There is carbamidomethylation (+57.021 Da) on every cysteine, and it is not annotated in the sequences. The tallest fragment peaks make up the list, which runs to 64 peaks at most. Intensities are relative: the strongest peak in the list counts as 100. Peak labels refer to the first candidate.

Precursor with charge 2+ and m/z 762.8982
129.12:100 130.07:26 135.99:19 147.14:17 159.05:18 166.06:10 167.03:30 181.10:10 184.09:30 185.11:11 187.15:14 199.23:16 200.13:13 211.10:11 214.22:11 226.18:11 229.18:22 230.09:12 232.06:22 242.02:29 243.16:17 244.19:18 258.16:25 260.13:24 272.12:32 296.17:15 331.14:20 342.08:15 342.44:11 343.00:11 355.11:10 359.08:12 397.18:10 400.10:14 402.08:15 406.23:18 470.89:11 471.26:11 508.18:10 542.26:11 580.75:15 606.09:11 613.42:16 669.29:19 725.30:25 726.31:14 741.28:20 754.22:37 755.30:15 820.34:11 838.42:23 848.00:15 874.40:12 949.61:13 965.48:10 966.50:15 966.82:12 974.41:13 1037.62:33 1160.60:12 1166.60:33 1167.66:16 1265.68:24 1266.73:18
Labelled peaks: y1 at 147.14 | y3 at 406.23 | y6 at 725.30 | y7 at 838.42 | y8 at 966.50 | y9 at 1037.62 | y10 at 1166.60 | y11 at 1265.68 | b2 at 260.13 | b3 at 359.08 | y1-H2O at 129.12 | y2-NH3 at 258.16 | b2-H2O at 242.02 | b3-NH3 at 342.08 | b4-NH3 at 471.26 | b5-NH3 at 542.26 | b6-H2O at 669.29 | a2 at 232.06 | a3 at 331.14 | prec-H2O++ at 754.22 | y6 isotope at 726.31 | y10 isotope at 1167.66 | y11 isotope at 1266.73
Match: QMVEAQLATFMKK (prob. 99%)
Monoisotopic mass: 1523.7840 Da | Error: -1.4 ppm | Explained intensity: 48% | Cleavages seen: 8 of 12 | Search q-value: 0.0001 | Species: Mus musculus | Observed mass: 1523.782 Da | Residues whose order the peaks leave open: Q1-M2, A8-F10, M11-K12

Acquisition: The sample was prepared from Mus musculus. The proteins were cleaved with trypsin. Fragments were measured at unit resolution, so match them within 0.5 m/z.